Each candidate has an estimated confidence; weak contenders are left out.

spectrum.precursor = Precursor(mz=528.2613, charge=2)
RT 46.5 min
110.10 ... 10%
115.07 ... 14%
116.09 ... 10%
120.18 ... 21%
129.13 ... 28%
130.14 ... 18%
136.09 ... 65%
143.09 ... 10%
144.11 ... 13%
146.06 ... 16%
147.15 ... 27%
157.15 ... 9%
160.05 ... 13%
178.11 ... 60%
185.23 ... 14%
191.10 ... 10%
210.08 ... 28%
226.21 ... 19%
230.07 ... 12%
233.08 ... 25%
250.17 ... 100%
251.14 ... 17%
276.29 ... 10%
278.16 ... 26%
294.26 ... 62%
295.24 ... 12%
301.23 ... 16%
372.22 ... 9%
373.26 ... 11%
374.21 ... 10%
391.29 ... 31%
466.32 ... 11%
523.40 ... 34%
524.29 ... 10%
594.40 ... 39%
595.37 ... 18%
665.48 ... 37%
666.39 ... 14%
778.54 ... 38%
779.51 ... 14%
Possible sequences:
- NYLAAGGDFK, 99%
Mods: none
Formula: C48H70N12O15
Error: -0.3 ppm
Matched intensity: 63%
Cleavages seen: 7 of 9
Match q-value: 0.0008
Measured neutral mass: 1054.508 Da
What each peak is:
250.17 → a2
136.09 → Imm-Y
294.26 → y2
594.40 → y6
778.54 → y8
665.48 → y7
523.40 → y5
391.29 → b3
129.13 → y1-18
147.15 → y1
278.16 → b2
120.18 → Imm-F
595.37 → y6 isotope
666.39 → y7 isotope
779.51 → y8 isotope
466.32 → y4
373.26 → b3-18
524.29 → y5 isotope
276.29 → y2-18

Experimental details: Proteins were subjected to digestion with trypsin. For these spectra the fragmentation method was HCD. The fragment scans are low resolution (about ±0.5 m/z).